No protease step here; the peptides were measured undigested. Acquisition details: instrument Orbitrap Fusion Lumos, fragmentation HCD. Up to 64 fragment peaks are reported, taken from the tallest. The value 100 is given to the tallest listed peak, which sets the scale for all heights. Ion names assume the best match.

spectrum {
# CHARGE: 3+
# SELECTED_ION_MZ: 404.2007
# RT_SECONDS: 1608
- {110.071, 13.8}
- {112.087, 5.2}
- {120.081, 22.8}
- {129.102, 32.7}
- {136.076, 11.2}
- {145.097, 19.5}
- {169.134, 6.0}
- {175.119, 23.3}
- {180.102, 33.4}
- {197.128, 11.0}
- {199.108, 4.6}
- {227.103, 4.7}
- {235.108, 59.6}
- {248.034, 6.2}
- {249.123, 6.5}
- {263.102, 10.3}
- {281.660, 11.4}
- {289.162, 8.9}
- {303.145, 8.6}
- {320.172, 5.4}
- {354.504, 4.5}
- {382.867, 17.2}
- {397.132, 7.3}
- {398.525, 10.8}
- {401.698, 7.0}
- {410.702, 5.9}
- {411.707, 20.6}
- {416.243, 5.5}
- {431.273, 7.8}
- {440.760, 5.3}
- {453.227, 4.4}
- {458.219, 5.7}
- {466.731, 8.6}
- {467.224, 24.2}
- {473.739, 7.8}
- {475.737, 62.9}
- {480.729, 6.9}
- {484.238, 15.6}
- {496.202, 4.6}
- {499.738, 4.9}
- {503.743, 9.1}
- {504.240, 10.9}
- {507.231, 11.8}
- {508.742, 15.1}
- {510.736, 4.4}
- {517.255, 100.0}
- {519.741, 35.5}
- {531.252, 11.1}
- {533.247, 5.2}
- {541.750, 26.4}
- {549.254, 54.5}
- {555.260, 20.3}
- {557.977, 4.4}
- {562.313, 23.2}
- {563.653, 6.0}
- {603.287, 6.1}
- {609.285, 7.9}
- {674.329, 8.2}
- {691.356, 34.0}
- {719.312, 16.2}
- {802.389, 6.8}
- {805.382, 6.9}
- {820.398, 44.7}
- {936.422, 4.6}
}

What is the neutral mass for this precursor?
1209.580 Da, obtained as 3 × (m/z − 1.00728).

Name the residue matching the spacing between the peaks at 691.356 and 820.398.
Peak-to-peak difference 129.042; matches glutamate (E), residue mass 129.043.

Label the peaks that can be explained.
112.087 imm(R-NH3), 120.081 imm(F), 227.103 b2-NH3, 281.660 y5++, 398.525 precursor-NH3+++, 401.698 y7-H2O++, 410.702 y7++, 416.243 internal MRK, 431.273 y4, 484.238 y8++, 541.750 y9++, 562.313 y5, 674.329 y6-NH3, 691.356 y6, 802.389 y7-H2O, 820.398 y7, 936.422 b7

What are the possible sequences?
#1 KDFEEMRKAG - 0.99

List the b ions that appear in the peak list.
b7.

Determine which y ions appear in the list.
y4, y5, y6, y7, y8 and y9.

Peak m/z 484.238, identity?
The signal at m/z 484.238 corresponds to y8++, namely the last 8 residues (FEEMRKAG), charge 2+.

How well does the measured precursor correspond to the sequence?
The error is -0.8 ppm, given a calculated m/z of 404.2010.